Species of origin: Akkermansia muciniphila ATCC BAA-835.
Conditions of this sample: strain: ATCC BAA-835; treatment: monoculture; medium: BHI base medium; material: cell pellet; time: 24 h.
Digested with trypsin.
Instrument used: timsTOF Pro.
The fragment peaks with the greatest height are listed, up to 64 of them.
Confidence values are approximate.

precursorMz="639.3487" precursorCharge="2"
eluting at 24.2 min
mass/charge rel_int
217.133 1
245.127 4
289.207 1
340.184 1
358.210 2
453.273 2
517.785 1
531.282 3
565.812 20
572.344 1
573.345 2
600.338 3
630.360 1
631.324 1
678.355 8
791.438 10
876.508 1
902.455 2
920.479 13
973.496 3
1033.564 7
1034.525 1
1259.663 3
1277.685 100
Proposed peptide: FPIELFNEIR
Estimated probability: 0.99
Other possibilities: none in contention
Mods: none | Error: +1.0 ppm | Explained intensity: 92% | Cleavages seen: 6 of 9 | Protein: Uncharacterized protein (Amuc_1661, B2UM35) | Taxon: Akkermansia muciniphila | Residues the ladder does not order: N7-R10
Peak labels:
a2	217.133
b2	245.127
int(PIE)	340.184
b3	358.210
int(PIEL)	453.273
y4	531.282
y9 2+	565.812
a5	572.344
b5	600.338
y5	678.355
y6	791.438
y7	920.479
y8	1033.564
p	1277.685